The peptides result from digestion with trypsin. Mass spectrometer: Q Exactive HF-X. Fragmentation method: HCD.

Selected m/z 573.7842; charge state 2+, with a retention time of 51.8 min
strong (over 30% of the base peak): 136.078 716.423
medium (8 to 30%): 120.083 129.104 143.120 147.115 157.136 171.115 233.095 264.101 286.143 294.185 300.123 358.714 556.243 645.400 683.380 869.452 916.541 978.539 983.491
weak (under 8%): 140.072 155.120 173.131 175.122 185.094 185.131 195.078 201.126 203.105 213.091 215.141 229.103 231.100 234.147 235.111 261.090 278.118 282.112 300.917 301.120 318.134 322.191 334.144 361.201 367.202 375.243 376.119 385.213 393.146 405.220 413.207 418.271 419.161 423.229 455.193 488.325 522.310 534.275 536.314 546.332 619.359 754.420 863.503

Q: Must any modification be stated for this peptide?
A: Modifications to report: none.

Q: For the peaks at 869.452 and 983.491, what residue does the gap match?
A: gap=114.039; residue=asparagine (N); residue mass=114.043

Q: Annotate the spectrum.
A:
mz,ion
147.115,y1
294.185,y2
423.229,y3
536.314,y4
683.380,y5
754.420,y6
869.452,y7
983.491,y8
278.118,b2
393.146,b3
129.104,y1-18
405.220,y3-18
261.090,b2-17
376.119,b3-17
301.120,internal NDA
334.144,internal DAF
120.083,immonium F
136.078,immonium Y

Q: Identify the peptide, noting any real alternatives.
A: YNDAFLEFK (prob. 0.99)

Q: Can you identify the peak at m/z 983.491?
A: Ion y8 is the peak at m/z 983.491: the last 8 residues (NDAFLEFK), charge 1+.

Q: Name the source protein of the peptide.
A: ABC transporter substrate-binding protein (KII88_06610, A0AB35G040, Leuconostoc gelidum), residues 347 to 355 (other genes whose proteins hold it: 1).